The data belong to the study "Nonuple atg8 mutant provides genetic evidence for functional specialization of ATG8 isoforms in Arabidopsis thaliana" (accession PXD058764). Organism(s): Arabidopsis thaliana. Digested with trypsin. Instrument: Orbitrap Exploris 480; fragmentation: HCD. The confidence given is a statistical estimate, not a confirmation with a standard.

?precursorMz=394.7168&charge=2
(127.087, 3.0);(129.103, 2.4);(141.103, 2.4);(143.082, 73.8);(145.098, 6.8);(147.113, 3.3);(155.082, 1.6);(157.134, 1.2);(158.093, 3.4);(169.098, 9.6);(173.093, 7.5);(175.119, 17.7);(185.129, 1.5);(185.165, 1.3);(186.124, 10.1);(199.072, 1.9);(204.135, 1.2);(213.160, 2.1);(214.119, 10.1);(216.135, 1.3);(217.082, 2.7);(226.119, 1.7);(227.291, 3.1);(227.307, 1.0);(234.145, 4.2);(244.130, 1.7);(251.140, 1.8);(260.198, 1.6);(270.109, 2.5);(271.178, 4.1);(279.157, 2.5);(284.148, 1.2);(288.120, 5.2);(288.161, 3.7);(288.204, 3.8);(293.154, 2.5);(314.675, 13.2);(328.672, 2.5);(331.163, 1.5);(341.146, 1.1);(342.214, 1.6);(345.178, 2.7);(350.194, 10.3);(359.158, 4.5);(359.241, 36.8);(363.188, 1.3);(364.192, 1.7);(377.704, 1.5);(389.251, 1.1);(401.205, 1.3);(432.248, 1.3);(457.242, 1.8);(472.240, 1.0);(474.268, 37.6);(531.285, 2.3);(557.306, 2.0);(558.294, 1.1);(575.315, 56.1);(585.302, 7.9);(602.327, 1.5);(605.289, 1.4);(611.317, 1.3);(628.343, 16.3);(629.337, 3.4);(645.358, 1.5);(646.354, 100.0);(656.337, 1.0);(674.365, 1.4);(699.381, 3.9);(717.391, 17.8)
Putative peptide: AAATDALR
Est. probability: 0.99
PTMs: none
Identified fragments:
y1+: 175.119
y2+: 288.204
y3+: 359.241
y4+: 474.268
y5+: 575.315
y5++: 288.161
y6+: 646.354
y7+: 717.391
b2+: 143.082
b3+: 214.119
y1-NH3+: 158.093
y2-NH3+: 271.178
y3-NH3+: 342.214
y4-NH3+: 457.242
y5-H2O+: 557.306
y5-NH3+: 558.294
y5-H2O++: 279.157
y6-H2O+: 628.343
y6-H2O++: 314.675
y7-H2O+: 699.381
y7-H2O++: 350.194
a3+: 186.124
internal AT-CO: 145.098
internal AT-H2O: 155.082
internal AL-CO: 157.134
internal AT: 173.093
internal AL: 185.129
internal TD-H2O: 199.072
internal TD: 217.082
internal AAT-H2O: 226.119
internal AAT: 244.130
internal ATD-H2O: 270.109
internal ATD: 288.120
internal AATD: 359.158
internal TDAL: 401.205